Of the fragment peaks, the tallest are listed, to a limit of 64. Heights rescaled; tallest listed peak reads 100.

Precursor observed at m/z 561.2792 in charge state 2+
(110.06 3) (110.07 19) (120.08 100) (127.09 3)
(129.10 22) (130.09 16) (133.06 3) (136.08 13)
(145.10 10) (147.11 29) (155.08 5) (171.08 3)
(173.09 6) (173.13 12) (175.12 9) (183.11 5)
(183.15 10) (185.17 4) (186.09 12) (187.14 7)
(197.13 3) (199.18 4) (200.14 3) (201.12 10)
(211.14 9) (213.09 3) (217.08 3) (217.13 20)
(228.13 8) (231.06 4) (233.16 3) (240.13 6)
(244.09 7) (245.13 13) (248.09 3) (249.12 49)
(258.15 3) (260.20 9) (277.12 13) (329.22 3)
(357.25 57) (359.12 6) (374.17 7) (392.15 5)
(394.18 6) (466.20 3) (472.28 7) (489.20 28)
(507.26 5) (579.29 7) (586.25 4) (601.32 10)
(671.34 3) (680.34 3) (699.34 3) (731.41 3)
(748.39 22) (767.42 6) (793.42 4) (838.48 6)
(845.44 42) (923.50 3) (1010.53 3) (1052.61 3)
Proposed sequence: FEPFEDPLK
Probability correct: 99%
Competing matches: nothing close
Modifications: none
Theoretical neutral mass: 1120.5441 Da
Precursor error: -0.2 ppm
Backbone bonds with an ion: 7 of 8
Residues whose order the peaks leave open: F1-E2
Annotation: [(120.08, "imm(F)"), (129.10, "y1-H2O"), (130.09, "y1-NH3"), (147.11, "y1"), (183.15, "internal PL-CO"), (211.14, "internal PL"), (213.09, "internal DP"), (217.13, "internal PF-CO"), (245.13, "internal PF"), (249.12, "a2"), (260.20, "y2"), (277.12, "b2"), (357.25, "y3"), (374.17, "b3"), (392.15, "internal FED"), (472.28, "y4"), (489.20, "internal PFED"), (586.25, "internal PFEDP"), (601.32, "y5"), (699.34, "internal PFEDPL"), (748.39, "y6"), (845.44, "y7")]

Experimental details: The study's record names Spodoptera frugiperda and Trichoplusia ni. Conditions of this sample: strain: Sf21; material: cells; extract: tryptic peptides, high pH reversed-phase prefractionated; method: MaxQuant Andromeda peak list, HCD FTMS. The digesting enzyme was trypsin. Fragment m/z values are singly charged equivalents where a charge could be assigned, and as recorded otherwise.